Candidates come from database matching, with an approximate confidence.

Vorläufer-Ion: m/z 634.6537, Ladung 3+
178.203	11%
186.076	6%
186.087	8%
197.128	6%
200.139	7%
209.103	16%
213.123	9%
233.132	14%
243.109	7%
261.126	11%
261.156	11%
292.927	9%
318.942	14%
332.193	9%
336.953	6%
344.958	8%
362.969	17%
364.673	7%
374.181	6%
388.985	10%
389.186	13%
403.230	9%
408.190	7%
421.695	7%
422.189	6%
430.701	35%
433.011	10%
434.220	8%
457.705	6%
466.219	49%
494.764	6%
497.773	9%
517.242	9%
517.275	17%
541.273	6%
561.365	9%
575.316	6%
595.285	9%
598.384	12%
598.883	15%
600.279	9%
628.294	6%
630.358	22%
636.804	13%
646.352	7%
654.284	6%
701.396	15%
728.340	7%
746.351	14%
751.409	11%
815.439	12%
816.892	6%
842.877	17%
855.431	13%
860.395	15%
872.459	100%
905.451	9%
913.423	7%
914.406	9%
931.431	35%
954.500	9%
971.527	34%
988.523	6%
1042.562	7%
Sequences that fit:
#1 M(+15.99)LQQTQNAVGNALNAAKN, 99%
Chemical formula: C77H132N26O28S | Calculated mass: 1900.9425 Da | Precursor error: -1.7 ppm | Cleavages seen: 14 of 17 | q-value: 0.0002 | From protein: Uncharacterized protein (LOC112290713, A9S6V7) | Protein positions: 116-133 | Taxon: Physcomitrium patens
Fragment assignments:
186.087,internal-NA
197.128,b2-CH4SO
200.139,internal-AK
233.132,a2
243.109,internal-QN
261.126,b2
261.156,y2
332.193,y3
389.186,b3
403.230,y4
517.242,b4
517.275,y5
600.279,b5-H2O
630.358,y6
701.396,y7
728.340,b6-H2O
746.351,b6
815.439,y8
855.431,y9-NH3
860.395,b7
872.459,y9
913.423,b8-H2O
914.406,b8-NH3
931.431,b8
954.500,y10-NH3
971.527,y10
1042.562,y11

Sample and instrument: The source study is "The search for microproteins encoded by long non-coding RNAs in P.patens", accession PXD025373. Species: Physcomitrium patens. The sample: material: gametophore; extract: endogenous peptides. The peptides under study were measured in the absence of a protease digestion step. Fragment spectra were generated by HCD and measured on Q Exactive HF.